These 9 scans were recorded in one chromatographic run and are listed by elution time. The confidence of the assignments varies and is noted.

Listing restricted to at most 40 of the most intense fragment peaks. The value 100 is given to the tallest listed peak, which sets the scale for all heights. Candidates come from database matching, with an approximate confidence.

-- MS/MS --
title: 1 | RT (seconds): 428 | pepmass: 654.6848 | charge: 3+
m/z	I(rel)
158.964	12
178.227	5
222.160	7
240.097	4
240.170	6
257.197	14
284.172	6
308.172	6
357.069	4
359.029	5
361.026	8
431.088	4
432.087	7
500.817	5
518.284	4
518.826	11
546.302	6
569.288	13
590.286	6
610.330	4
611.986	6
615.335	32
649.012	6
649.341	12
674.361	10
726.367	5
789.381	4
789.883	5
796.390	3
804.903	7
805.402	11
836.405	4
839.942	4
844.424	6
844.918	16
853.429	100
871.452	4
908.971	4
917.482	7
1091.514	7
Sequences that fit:
1. KKPPQQQQQQQPPHHK (confidence 99%)
Molecular formula: C85H136N30O24 | Backbone bonds with an ion: 8 of 15 | Measured neutral mass: 1961.033 Da
Peak identities: 240.170 (b2-NH3+), 257.197 (b2+), 284.172 (y2+), 308.172 (y5++), 518.284 (y4+), 546.302 (b9++), 569.288 (y14+++), 610.330 (b10++), 611.986 (y15+++), 615.335 (y5+), 649.012 (prec-NH3+++), 649.341 (prec-NH3+++ isotope), 674.361 (b11++), 726.367 (y6-NH3+), 796.390 (y13-NH3++), 804.903 (y13++), 805.402 (y13++ isotope), 839.942 (b14++), 844.918 (y14-NH3++), 853.429 (y14++), 871.452 (y7+), 908.971 (y15-NH3++), 917.482 (y15++)

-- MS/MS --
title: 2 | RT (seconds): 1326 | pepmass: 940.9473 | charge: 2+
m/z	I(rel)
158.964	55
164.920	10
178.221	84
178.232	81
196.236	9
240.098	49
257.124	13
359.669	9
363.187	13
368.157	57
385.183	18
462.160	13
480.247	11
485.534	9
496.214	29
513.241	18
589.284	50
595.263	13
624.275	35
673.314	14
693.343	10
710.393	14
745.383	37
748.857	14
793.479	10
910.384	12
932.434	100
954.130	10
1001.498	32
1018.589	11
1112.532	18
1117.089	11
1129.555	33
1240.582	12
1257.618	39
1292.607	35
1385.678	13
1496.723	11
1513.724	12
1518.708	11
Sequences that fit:
1. (pyro)-QQQQQQQQQRPESEK (confidence 99%)
Molecular formula: C75H121N27O30 | Backbone bonds with an ion: 9 of 14 | Measured neutral mass: 1879.880 Da
Peak identities: 240.098 (b2+), 257.124 (internal QQ), 363.187 (y3+), 368.157 (b3+), 385.183 (internal QQQ), 496.214 (b4+), 513.241 (internal QQQQ), 589.284 (y5+), 624.275 (b5+), 693.343 (y11++), 745.383 (y6+), 748.857 (y12-NH3++), 932.434 (prec-NH3++), 1001.498 (y8+), 1112.532 (y9-NH3+), 1129.555 (y9+), 1240.582 (y10-NH3+), 1257.618 (y10+), 1292.607 (b10+), 1385.678 (y11+), 1496.723 (y12-NH3+), 1513.724 (y12+), 1518.708 (b12+)

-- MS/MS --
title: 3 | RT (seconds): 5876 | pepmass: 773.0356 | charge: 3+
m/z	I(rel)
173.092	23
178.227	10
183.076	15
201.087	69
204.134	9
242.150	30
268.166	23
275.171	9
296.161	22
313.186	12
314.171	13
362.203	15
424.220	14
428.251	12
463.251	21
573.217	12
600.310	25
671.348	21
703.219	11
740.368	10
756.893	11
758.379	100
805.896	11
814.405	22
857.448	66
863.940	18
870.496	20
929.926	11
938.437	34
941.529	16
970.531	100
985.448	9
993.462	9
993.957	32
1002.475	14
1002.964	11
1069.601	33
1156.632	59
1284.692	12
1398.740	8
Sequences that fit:
1. EAIQC(mmts)VDNNQSVLVSAHTSAGK (confidence 99%)
Molecular formula: C94H157N29O35S2 | Backbone bonds with an ion: 19 of 21 | Measured neutral mass: 2316.085 Da
Peak identities: 173.092 (a2+), 183.076 (b2-H2O+), 201.087 (b2+), 204.134 (y2+), 242.150 (internal IQ), 275.171 (y3+), 296.161 (b3-H2O+), 313.186 (internal AIQ), 314.171 (b3+), 362.203 (y4+), 424.220 (b4-H2O+), 428.251 (internal QSVL), 463.251 (y5+), 573.217 (b5-H2O+), 600.310 (y6+), 671.348 (y7+), 740.368 (y8-H2O+), 756.893 (y15++), 758.379 (y8+), 805.896 (y16-NH3++), 814.405 (y16++), 857.448 (y9+), 863.940 (y17++), 929.926 (y18-NH3++), 938.437 (y18++), 970.531 (y10+), 993.462 (y19-H2O++), 993.957 (y19-NH3++), 1002.475 (y19++), 1069.601 (y11+), 1156.632 (y12+), 1284.692 (y13+), 1398.740 (y14+)

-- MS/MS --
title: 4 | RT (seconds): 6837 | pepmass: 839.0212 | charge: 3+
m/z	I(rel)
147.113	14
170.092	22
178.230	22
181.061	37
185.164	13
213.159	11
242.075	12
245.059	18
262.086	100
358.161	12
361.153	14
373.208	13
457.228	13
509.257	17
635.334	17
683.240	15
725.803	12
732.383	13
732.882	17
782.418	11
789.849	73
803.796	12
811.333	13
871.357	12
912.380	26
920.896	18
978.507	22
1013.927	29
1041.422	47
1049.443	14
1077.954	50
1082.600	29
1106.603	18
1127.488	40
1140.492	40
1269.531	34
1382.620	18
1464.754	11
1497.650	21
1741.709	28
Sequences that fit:
1. NM(ox)VGAGEVDEDLEVETKEEC(mmts)EK (confidence 99%)
Molecular formula: C100H163N25O44S3 | Backbone bonds with an ion: 15 of 21 | Measured neutral mass: 2514.042 Da
Peak identities: 147.113 (y1+), 245.059 (b2-NH3+), 262.086 (b2+), 358.161 (internal EDL), 361.153 (b3+), 457.228 (internal DLEV), 683.240 (y5+), 811.333 (y6+), 871.357 (y14++), 912.380 (y7+), 920.896 (y15++), 1013.927 (y17++), 1041.422 (y8+), 1049.443 (y18++), 1077.954 (y19++), 1127.488 (y20++), 1140.492 (y9+), 1269.531 (y10+), 1382.620 (y11+), 1497.650 (y12+), 1741.709 (y14+)

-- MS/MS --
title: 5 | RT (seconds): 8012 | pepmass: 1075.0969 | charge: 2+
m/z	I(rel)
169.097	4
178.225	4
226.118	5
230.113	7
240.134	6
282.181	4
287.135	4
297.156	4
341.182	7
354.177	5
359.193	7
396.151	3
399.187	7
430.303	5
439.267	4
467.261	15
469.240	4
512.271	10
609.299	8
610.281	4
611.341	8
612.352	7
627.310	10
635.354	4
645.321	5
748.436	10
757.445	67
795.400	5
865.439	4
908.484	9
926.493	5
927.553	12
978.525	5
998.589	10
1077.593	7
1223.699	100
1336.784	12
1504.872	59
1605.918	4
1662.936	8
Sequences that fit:
1. GSITQGTPALPQAGIPTEALVK (confidence 90%)
Molecular formula: C95H161N25O31 | Backbone bonds with an ion: 10 of 21 | Measured neutral mass: 2148.179 Da
Peak identities: 169.097 (internal PA), 226.118 (internal PQ), 230.113 (internal TQ), 240.134 (b3-H2O+), 282.181 (internal PAL), 287.135 (internal TQG), 297.156 (internal PQA), 341.182 (b4-H2O+), 354.177 (internal PQAG), 359.193 (b4+), 399.187 (internal PTEA), 430.303 (y4+), 467.261 (internal PQAGI), 469.240 (b5-H2O+), 512.271 (internal PTEAL), 611.341 (internal PTEALV), 612.352 (y12++), 627.310 (b7-H2O+), 645.321 (b7+), 757.445 (y7+), 795.400 (b9-H2O+), 908.484 (b10-H2O+), 926.493 (b10+), 927.553 (y9+), 998.589 (y10+), 1223.699 (y12+), 1336.784 (y13+), 1504.872 (y15+), 1605.918 (y16+), 1662.936 (y17+)

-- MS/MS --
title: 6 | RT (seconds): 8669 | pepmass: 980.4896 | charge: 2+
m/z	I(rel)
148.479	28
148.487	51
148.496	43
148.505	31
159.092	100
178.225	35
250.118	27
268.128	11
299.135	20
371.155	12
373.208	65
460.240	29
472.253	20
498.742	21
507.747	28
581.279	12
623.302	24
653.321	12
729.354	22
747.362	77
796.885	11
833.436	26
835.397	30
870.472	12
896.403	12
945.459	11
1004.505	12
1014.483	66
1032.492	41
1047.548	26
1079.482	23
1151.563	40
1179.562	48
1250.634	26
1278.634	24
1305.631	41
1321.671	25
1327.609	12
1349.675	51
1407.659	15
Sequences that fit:
1. GVLQDGEDVLVNVNM(ox)VDK (confidence 60%)
2. other (confidence 40%)
Measured neutral mass: 1958.965 Da
Peak identities: 835.397 (y7+), 870.472 (y8-CH4SO+), 896.403 (b9-NH3+), 1047.548 (y9+), 1321.671 (b13-NH3+)

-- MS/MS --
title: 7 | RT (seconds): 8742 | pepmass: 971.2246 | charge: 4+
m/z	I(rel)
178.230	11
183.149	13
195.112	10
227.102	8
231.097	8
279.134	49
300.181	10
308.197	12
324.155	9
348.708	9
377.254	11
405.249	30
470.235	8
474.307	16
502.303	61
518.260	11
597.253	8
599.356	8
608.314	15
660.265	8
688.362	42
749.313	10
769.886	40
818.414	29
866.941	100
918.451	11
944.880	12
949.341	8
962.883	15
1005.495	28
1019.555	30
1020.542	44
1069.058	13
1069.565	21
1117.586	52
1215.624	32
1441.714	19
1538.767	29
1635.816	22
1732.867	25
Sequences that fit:
1. SMTSEAAAANAAAAATEEPPPPLPPPPEPISTEPVETSR (confidence 90%)
Molecular formula: C167H265N43O61S | Backbone bonds with an ion: 11 of 38 | Measured neutral mass: 3880.869 Da
Peak identities: 195.112 (internal PP), 227.102 (internal EP), 231.097 (internal TE), 308.197 (internal PPL), 324.155 (internal EPP), 405.249 (internal PPPL), 502.303 (internal PPPPL), 518.260 (internal PPPPE), 599.356 (internal PPPPLP), 608.314 (y11++), 660.265 (b7-H2O+), 688.362 (y6+), 749.313 (b8+), 769.886 (y14++), 818.414 (y15++), 866.941 (y16++), 918.451 (y8+), 1020.542 (y19++), 1069.058 (y20++), 1069.565 (y20++ isotope), 1117.586 (y21++), 1215.624 (y11+), 1441.714 (y13+), 1538.767 (y14+), 1635.816 (y15+), 1732.867 (y16+)

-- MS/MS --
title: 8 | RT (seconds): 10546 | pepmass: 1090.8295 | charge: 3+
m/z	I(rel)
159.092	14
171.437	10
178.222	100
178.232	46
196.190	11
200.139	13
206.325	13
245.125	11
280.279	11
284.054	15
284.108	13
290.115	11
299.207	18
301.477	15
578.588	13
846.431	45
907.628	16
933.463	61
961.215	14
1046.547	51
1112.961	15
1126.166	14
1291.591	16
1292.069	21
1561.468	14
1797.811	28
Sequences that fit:
1. AKVDEFPLC(mmts)GHMVSDEYEQLSSEALEAAR (confidence 60%)
2. other (confidence 40%)
Measured neutral mass: 3269.467 Da
Peak identities: 200.139 (b2+), 299.207 (b3+), 846.431 (y8+), 933.463 (y9+), 1046.547 (y10+), 1112.961 (b19++), 1797.811 (y16+)

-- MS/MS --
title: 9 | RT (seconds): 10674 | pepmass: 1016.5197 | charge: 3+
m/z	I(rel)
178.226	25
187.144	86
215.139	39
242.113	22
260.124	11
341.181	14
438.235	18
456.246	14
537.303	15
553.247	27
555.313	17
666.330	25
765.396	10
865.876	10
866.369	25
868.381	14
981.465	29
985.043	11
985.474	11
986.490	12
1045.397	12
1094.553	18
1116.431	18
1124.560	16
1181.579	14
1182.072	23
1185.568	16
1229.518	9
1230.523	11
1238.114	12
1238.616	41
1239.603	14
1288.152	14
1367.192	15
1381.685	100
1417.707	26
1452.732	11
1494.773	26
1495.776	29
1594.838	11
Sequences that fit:
1. TLTGTVIDSGDGVTHVIPVAEGYVIGSC(mmts)IK (confidence 90%)
Molecular formula: C133H219N33O44S2 | Backbone bonds with an ion: 10 of 29 | Measured neutral mass: 3046.537 Da
Peak identities: 187.144 (a2+), 215.139 (b2+), 242.113 (internal TGT-H2O), 260.124 (internal TGT), 456.246 (b5-H2O+), 553.247 (y5+), 555.313 (b6-H2O+), 666.330 (y6+), 765.396 (y7+), 985.474 (y9+), 1181.579 (y23++), 1182.072 (y23++ isotope), 1185.568 (y11+), 1238.114 (y24++), 1381.685 (y13+), 1494.773 (y14+), 1495.776 (y14+ isotope)

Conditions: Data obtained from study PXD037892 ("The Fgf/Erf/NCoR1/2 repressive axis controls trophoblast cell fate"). The sample analysed here came from Mus musculus. Anti-FLAG M2 co-immunoprecipitation from nuclear extracts of Tbl1x-3xFlag trophoblast stem cells; on-bead trypsin/LysC digestion; nano RSLC coupled to Orbitrap Fusion Lumos or Q Exactive HF. Sample details: strain: TSGFP trophoblast stem cell line; material: trophoblast stem cells; genotype: Tbl1x-3xFlag overexpression; treatment: PD0325901; dose: 3 µM; extract: anti-FLAG co-immunoprecipitation of nuclear extract, on-bead digest; method: Orbitrap Fusion Lumos. The proteins underwent trypsin digestion. Fragmentation: HCD.